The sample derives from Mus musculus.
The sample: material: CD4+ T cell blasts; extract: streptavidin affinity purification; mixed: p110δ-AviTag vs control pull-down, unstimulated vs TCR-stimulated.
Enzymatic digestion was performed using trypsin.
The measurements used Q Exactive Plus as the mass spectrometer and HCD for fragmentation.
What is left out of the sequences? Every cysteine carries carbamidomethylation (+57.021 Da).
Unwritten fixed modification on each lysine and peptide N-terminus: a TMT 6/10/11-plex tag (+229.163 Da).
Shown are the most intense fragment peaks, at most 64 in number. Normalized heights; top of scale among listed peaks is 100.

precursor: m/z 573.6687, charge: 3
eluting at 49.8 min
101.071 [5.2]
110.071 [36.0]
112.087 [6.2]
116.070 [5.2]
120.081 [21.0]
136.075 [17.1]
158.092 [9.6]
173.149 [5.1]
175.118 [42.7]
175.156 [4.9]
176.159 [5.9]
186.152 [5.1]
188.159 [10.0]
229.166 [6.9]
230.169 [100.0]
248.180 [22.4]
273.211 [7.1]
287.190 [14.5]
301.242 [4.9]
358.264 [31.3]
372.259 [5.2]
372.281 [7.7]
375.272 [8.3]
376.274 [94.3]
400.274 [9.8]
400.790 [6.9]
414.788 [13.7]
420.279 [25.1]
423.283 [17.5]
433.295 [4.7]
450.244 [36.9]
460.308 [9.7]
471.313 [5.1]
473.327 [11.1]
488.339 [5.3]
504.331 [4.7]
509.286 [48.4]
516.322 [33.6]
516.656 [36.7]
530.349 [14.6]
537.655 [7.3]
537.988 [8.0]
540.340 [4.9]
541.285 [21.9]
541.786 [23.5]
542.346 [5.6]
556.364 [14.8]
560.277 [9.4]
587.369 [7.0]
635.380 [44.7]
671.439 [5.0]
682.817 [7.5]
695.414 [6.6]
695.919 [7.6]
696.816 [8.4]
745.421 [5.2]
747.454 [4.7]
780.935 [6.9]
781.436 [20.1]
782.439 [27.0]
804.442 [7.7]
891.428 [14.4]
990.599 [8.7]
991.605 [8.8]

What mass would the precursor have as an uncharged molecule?
The neutral mass is 1717.984 Da, from (m/z − 1.00728) × 3.

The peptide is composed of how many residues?
12 residues long.

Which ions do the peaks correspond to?
intact tag at 230.17, b9 2+ at 635.38, y1 at 175.12, y3 at 450.24, imm F at 120.08, b1 at 287.19, y8 at 891.43, b4 2+ at 414.79, b2 at 400.27, y1-NH3 at 158.09, a2 at 372.28, imm R-NH3 at 112.09, b7 2+ at 542.35, imm Q at 101.07, b3 at 471.31

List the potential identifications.
GIAKPASADFQR, secure

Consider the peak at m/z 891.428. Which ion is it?
m/z 891.428 = y8; the last 8 residues (PASADFQR), charge 1+.

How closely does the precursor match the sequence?
Expected m/z 573.6700; deviation -2.2 ppm.

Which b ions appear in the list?
b1, b2, b3, b4, b7 and b9.

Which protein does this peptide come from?
Immunoglobulin-binding protein 1 (Igbp1, Q61249), residues 285 to 296.